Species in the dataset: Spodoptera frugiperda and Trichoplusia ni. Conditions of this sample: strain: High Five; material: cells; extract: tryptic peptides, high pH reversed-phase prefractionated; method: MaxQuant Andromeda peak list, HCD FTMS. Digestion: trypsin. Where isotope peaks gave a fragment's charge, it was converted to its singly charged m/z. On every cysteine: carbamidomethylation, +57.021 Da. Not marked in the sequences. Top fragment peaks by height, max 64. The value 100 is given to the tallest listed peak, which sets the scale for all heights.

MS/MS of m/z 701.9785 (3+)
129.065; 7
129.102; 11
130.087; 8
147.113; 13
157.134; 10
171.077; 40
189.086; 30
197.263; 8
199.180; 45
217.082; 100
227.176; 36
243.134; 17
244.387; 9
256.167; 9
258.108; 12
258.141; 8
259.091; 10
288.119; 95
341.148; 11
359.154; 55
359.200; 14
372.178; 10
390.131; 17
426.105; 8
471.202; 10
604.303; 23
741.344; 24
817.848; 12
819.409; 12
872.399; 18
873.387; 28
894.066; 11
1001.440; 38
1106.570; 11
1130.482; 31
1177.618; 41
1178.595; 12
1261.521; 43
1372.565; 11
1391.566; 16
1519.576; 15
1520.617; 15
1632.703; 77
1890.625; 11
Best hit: TDAAILEEMEEMHQEAEK, probability 99%
Monoisotopic mass: 2102.9136 Da | Precursor mass error: +0.0 ppm | Explained intensity: 76% | Neutral mass: 2102.914 Da | Residues the ladder does not order: T1-D2, Q14-E17
Ion assignments: 217.082 [b2] | 288.119 [b3] | 1632.703 [y13] | 359.154 [b4] | 199.180 [int(IL-CO)] | 1261.521 [y10] | 1001.440 [y8] | 227.176 [int(IL)] | 1130.482 [y9] | 189.086 [a2] | 873.387 [y14²⁺] | 741.344 [y6] | 604.303 [y5] | 872.399 [y7] | 390.131 [int(EEM)] | 243.134 [int(LE)] | 1519.576 [y12] | 147.113 [y1] | 258.108 [int(QE)] | 1372.565 [y11-H2O] | 129.102 [y1-H2O] | 341.148 [b4-H2O] | 259.091 [int(EE)] | 372.178 [int(LEE)] | 256.167 [int(AAI)] | 130.087 [y1-NH3] | 258.141 [y2-H2O]